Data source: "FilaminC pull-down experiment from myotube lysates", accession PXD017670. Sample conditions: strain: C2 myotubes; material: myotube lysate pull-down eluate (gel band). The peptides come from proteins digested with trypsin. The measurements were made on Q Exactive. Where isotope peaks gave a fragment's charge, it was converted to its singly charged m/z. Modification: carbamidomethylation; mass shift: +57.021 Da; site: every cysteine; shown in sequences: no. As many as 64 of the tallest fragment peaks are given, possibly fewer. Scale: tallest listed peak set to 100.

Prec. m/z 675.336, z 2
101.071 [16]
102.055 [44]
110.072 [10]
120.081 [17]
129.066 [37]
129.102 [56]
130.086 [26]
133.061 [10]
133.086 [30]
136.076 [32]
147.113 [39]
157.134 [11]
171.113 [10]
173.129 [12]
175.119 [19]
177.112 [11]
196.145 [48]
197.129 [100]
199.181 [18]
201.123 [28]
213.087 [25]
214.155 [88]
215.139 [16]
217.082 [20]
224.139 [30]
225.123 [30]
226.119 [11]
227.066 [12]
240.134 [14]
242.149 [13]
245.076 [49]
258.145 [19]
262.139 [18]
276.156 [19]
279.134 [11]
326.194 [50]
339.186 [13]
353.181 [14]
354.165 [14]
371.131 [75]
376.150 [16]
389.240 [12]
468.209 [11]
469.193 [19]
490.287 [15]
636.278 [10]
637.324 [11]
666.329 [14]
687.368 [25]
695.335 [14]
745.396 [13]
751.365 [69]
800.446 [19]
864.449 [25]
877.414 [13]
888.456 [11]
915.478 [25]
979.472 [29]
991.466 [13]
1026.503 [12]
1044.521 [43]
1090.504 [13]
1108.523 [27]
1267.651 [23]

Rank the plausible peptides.
  QIEDLNM[Oxidation]TLEK: 99%

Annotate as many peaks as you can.
y1 at 147.113, y2 at 276.156, y3 at 389.240, y4 at 490.287, y5 at 637.324, y6 at 751.365, y7 at 864.449, y8 at 979.472, y9 at 1108.523, b2 at 242.149, y1-H2O at 129.102, y1-NH3 at 130.086, y2-H2O at 258.145, y6-CH4SO at 687.368, y7-CH4SO at 800.446, y8-CH4SO at 915.478, y9-CH4SO at 1044.521, y9-H2O at 1090.504, b2-H2O at 224.139, b2-NH3 at 225.123, b3-H2O at 353.181, b3-NH3 at 354.165, b4-H2O at 468.209, b4-NH3 at 469.193, b6-H2O at 695.335, a1 at 101.071, a2 at 214.155, p-H2O++ at 666.329, imm E at 102.055

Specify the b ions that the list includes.
b2.

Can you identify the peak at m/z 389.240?
Peak at m/z 389.240, assigned y3: the last 3 residues (LEK), charge 1+.

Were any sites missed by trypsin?
Missed cleavages: none.

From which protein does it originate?
Cytospin-A (SPECC1L, Q69YQ0, Homo sapiens), residues 661 to 671; number of other genes with the same peptide: 1.